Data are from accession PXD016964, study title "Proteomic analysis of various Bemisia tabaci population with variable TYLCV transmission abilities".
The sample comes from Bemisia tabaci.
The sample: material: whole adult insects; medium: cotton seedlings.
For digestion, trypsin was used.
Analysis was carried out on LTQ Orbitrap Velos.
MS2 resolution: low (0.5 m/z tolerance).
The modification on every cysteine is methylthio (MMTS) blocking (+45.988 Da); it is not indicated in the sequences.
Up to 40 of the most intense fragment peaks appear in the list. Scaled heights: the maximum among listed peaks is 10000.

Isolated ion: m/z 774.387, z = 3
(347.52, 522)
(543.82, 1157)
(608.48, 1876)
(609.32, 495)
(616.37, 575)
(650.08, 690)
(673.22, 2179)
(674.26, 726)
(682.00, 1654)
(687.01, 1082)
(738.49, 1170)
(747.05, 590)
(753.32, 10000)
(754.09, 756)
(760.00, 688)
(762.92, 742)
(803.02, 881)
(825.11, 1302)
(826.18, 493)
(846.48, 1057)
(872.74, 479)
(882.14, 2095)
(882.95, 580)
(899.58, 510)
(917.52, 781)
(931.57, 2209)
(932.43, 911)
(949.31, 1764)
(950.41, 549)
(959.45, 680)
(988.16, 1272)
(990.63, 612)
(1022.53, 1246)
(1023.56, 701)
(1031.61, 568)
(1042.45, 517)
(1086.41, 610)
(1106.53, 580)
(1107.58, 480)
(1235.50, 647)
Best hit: TREGNDLYHEM(ox)IETGVISLK
Estimated confidence: 99%
Chemical formula: C99H161N27O35S
Monoisotopic mass: 2320.1369 Da
Matched intensity: 58%
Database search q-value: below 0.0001
Protein match: ATP synthase subunit beta (BEMITA_LOCUS2140, A0A9P0A2J4)
Residues: 232-251
Species: Bemisia tabaci
Residues whose order the peaks leave open: T1-D6, L7-Y8, G15-V16, L19-K20
Peak labels: y6 616.37 | y8 846.48 | y9 959.45 | y10 1106.53 | y11 1235.50 | y12^2+ 687.01 | y14^2+ 825.11 | b6 673.22 | b8 949.31 | b9 1086.41 | b9^2+ 543.82 | b10^2+ 608.48 | b12^2+ 738.49 | b13^2+ 803.02 | b16^2+ 931.57 | b17^2+ 988.16 | b18^2+ 1031.61 | b15-H2O^2+ 872.74 | b18-H2O^2+ 1022.53 | b11^2+ or b18-H2O^3+ 682.00 | b15^2+ or y15^2+ 882.14 | b6 isotope 674.26 | b8 isotope 950.41 | y10 isotope 1107.58